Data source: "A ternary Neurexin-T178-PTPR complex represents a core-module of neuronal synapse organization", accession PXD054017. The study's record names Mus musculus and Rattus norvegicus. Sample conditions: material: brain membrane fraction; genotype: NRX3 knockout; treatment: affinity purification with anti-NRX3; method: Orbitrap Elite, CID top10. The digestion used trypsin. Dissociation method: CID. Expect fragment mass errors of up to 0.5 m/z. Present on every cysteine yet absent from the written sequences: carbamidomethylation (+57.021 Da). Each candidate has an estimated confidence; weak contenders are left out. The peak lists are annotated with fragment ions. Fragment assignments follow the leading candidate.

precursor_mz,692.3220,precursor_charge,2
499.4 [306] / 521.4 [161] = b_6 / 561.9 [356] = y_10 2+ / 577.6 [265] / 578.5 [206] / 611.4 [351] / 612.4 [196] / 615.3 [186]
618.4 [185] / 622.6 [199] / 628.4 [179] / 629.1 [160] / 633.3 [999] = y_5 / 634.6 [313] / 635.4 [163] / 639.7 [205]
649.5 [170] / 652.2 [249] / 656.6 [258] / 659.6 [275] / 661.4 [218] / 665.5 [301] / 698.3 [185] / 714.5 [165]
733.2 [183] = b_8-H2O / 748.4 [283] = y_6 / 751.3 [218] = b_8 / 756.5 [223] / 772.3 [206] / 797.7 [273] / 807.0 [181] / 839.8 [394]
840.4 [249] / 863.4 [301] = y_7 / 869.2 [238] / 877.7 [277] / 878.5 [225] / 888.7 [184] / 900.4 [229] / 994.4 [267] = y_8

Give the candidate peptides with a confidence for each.
GGFGAMDDPFKNK 99%

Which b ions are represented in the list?
b6 and b8.